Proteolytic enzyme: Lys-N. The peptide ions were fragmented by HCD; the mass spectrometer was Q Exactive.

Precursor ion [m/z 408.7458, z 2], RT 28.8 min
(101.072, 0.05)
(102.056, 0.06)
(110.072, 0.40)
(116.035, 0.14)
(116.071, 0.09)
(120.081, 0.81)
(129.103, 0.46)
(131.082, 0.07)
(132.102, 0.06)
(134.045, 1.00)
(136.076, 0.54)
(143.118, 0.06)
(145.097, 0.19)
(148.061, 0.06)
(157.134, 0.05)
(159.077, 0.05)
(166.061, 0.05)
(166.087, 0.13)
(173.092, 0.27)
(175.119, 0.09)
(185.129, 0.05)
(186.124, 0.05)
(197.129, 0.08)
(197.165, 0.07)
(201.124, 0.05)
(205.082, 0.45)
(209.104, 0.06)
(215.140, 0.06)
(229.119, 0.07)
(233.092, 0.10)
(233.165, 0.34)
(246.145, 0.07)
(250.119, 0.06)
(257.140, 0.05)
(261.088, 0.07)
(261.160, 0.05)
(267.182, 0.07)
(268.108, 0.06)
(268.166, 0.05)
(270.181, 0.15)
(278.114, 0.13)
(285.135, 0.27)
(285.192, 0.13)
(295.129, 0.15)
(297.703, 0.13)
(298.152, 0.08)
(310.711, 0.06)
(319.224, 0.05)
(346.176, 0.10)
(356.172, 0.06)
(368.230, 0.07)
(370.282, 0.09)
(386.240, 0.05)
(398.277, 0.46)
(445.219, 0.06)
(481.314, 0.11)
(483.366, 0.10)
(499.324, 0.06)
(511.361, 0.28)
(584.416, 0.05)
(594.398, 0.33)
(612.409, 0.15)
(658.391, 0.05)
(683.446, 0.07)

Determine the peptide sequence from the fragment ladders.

The uncharged mass of the precursor at m/z 408.7458 (2+) is 815.477 Da.

The b series goes from the N-terminus, and its starting value is a proton (1.007):
b2 186.124: +185.117 = possibly G + K (order not shown)
b3 285.192: +99.068 = V
b4 398.277: +113.085 = L/I
b5 511.361: +113.084 = L/I
b6 612.409: +101.048 = T
b7 683.446: +71.037 = A
Last b ion to whole peptide (MH+, less water): 115.03 = D

What the steps support is {185.117}VLLTAD; they leave the rest open. Each L may be isoleucine.

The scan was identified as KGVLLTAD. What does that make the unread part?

185.117 = KG (calculated 185.116)
The peptide's calculated mass is 815.475 Da.

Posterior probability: 99%
Peak annotations:
  134.045 y1
  398.277 b4
  205.082 y2
  594.398 b6-H2O
  511.361 b5
  612.409 b6
  270.181 int GVL
  116.035 y1-H2O
  285.192 b3
  297.703 b6-H2O^2
  483.366 a5
  370.282 a4
  267.182 b3-H2O
  683.446 b7
  268.166 b3-NH3
  584.416 a6
  186.124 b2